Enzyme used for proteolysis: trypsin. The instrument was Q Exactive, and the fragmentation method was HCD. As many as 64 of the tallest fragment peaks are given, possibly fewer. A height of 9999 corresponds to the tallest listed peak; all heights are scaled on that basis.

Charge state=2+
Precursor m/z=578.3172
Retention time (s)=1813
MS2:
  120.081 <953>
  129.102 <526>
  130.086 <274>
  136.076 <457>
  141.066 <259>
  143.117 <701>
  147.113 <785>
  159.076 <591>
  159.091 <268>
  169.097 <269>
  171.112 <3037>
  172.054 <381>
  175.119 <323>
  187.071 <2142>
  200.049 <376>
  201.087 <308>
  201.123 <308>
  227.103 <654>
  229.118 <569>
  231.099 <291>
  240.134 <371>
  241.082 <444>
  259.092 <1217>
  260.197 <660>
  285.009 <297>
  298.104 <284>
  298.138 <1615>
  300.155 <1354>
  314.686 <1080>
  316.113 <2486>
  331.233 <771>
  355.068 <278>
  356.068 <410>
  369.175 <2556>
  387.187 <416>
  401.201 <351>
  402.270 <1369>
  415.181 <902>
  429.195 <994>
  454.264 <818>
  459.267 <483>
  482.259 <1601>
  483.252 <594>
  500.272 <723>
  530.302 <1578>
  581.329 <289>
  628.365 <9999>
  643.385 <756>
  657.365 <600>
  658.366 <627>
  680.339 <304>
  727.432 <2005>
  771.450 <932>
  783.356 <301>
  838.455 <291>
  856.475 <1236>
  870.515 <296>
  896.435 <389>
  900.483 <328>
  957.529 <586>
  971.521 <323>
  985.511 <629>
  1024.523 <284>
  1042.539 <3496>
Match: IGEEVPEAALK [0.99]
PTMs: none
Molecular formula: C51H86N12O18
Error: +1.3 ppm
Matched intensity: 76%
Identified fragments: 147.113 y_1; 260.197 y_2; 331.233 y_3; 402.270 y_4; 628.365 y_6; 314.686 y_6++; 727.432 y_7; 856.475 y_8; 985.511 y_9; 1042.539 y_10; 171.112 b_2; 300.155 b_3; 429.195 b_4; 896.435 b_9; 129.102 y_1-H2O; 130.086 y_1-NH3; 1024.523 y_10-H2O; 143.117 a_2; 401.201 a_4; 159.076 int. GE-CO; 187.071 int. GE; 201.087 int. EA; 201.123 int. EV-CO; 227.103 int. PE; 229.118 int. EV; 231.099 int. EE-CO; 241.082 int. EE-H2O; 259.092 int. EE; 298.104 int. GEE-H2O; 298.138 int. PEA; 316.113 int. GEE; 369.175 int. PEAA; 415.181 int. GEEV; 482.259 int. PEAAL